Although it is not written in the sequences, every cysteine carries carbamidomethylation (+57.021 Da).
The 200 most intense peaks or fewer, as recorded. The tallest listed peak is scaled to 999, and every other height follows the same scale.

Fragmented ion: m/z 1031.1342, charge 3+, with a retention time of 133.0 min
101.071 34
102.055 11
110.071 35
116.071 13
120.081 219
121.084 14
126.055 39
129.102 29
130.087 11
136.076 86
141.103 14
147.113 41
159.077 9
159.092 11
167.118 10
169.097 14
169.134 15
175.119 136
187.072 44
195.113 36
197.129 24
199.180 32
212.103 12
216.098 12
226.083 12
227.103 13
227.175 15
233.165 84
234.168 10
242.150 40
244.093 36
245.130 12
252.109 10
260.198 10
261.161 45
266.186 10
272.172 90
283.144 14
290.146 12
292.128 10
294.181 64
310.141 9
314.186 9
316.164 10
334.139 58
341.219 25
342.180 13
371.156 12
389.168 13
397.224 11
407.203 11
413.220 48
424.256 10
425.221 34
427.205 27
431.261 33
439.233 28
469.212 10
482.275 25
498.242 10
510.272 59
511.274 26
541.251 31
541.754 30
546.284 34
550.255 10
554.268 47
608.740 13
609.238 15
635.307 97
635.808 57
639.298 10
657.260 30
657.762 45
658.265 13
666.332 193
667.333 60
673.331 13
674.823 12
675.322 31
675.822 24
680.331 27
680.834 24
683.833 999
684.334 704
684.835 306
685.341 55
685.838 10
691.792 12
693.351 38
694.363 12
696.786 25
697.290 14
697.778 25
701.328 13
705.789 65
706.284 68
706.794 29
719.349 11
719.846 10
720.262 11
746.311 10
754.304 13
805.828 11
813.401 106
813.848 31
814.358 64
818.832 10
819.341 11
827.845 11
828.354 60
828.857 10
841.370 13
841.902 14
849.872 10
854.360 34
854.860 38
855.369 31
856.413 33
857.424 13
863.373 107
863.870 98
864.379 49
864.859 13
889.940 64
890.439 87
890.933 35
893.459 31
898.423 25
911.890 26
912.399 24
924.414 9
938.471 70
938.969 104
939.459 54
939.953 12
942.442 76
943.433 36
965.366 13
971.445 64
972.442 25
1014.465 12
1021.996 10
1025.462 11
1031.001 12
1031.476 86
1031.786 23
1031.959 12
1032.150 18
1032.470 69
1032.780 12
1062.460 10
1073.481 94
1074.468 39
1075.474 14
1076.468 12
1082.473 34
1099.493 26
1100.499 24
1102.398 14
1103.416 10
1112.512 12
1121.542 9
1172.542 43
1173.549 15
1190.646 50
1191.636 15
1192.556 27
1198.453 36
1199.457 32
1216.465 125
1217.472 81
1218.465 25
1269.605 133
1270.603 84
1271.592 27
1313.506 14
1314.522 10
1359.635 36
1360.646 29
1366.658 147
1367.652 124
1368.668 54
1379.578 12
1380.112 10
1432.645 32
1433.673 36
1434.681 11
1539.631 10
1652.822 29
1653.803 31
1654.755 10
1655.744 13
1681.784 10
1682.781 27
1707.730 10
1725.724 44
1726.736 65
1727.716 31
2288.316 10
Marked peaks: y12++ = 683.833, y12++ M+1 = 684.334, y12++ M+2 = 684.835, imm F = 120.081, y6+ = 666.332, y12+ = 1366.658, y1+ = 175.119, y11+ = 1269.605, b10+ = 1216.465, y12+ M+1 = 1367.652, b15++ = 863.373, y7+ = 813.401, y17++ M+1 = 938.969, b15++ M+1 = 863.870, y11++ = 635.307, y9+ = 1073.481, y16++ M+1 = 890.439, imm Y = 136.076, y11+ M+1 = 1270.603, b10+ M+1 = 1217.472, y8+ = 942.442, y17++ = 938.471, b15+ M+1 = 1726.736, b12++ = 705.789, y16++ = 889.940, int. PPV = 294.181, y6+ M+1 = 667.333, int. PPPFA = 510.272, b3+ = 334.139, y11++ M+1 = 635.808, y12++ M+3 = 685.341, b15++ M+2 = 864.379, int. PPFA = 413.220, int. PPVME = 554.268, b11++ M+1 = 657.762, b2+ = 187.072, b15+ = 1725.724, y10+ = 1172.542, b15-H2O++ M+1 = 854.860, int. PP = 195.113, b10-H2O+ = 1198.453, imm H = 110.071, y16++ M+2 = 890.933, int. PPVM = 425.221, b15-H2O++ = 854.360, b10-H2O+ M+1 = 1199.457, b15-H2O++ M+2 = 855.369, y12-NH3++ = 675.322, b11++ = 657.260, int. PPPF = 439.233, y3+ = 427.205, b16++ = 911.890, int. PPPFA M+1 = 511.274, b12-H2O++ = 696.786, b16++ M+1 = 912.399, y12-NH3++ M+1 = 675.822, int. PV = 197.129, int. PV-CO = 169.134, b10++ M+1 = 609.238, y10+ M+1 = 1173.549, int. AP-CO = 141.103, imm F M+1 = 121.084, b11+ = 1313.506, int. AP = 169.097, b12-H2O++ M+1 = 697.290, b8+ = 965.366, int. PPF = 342.180, b11++ M+2 = 658.265, b10++ = 608.740, int. HHN = 389.168, int. NP = 212.103, y2+ = 290.146, y12-H2O++ = 674.823, int. PF = 245.130, b14++ = 827.845, y13++ = 719.349, imm E = 102.055, precursor-NH3+++ = 1025.462, y7++ = 407.203, y13++ M+1 = 719.846, y4+ = 498.242, b15-H2O+ = 1707.730, int. PP-CO = 167.118, int. PFA = 316.164, int. HN = 252.109, a2+ = 159.077
What it could be:
#1 GEFYSEN(+0.98)HHNPPPFAPPVMEFPAAHDR, 0.85
#2 GEFYSENHHN(+0.98)PPPFAPPVMEFPAAHDR, 0.10
Same sequence; the site is what is uncertain.
Calculated mass: 3090.3719 Da
Precursor mass error: +2.9 ppm
Matched intensity: 69%
Bond coverage: 18 of 26
Organism: Homo sapiens
Observed mass: 3090.381 Da
Stretches of unproven order: G1-E2, Y4-H8, H9-N10, P13-F14, P22-A23

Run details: The sample under study is from Homo sapiens. Conditions of this sample: method: Q Exactive, LC-MS/MS. Protein cleavage by trypsin. Tandem mass spectra were obtained by HCD.